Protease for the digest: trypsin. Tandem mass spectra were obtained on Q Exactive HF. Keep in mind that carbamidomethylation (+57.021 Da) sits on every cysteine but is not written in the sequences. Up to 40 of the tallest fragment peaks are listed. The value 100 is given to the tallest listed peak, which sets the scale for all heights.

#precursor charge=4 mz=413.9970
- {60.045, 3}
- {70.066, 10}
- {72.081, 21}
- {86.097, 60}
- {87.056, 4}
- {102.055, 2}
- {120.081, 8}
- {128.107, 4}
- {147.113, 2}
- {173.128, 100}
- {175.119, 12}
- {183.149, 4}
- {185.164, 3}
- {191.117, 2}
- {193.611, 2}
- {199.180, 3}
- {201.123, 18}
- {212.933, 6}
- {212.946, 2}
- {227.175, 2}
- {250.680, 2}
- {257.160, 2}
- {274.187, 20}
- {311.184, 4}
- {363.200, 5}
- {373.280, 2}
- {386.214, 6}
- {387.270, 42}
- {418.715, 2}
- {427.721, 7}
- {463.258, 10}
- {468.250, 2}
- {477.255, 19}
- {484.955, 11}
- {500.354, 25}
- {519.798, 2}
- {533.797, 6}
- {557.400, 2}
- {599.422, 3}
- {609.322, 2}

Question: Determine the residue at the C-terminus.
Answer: Arginine [R].

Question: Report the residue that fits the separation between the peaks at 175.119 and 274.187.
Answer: Observed difference: 99.068. Matching residue: valine (V). Residue mass: 99.068.

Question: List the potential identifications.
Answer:
1) SIPIRKDDEVLIVR (99%)

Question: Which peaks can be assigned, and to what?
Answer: a1 = 60.05 | imm(P) = 70.07 | imm(V) = 72.08 | imm(L/I) = 86.10 | imm(E) = 102.06 | a2 = 173.13 | y1 = 175.12 | LI-28 internal = 199.18 | b2 = 201.12 | LI internal = 227.18 | y4(2+) = 250.68 | y2-17 = 257.16 | y2 = 274.19 | y3 = 387.27 | b8(2+) = 463.26 | y12(3+) = 484.96 | y4 = 500.35 | y5 = 599.42

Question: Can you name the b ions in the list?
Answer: b2 and b8.

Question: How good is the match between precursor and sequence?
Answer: Error in ppm: -1.9 (calculated m/z 413.9978).

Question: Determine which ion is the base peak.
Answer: m/z 173.128 is a2: the first 2 residues (SI), charge 1+, minus CO.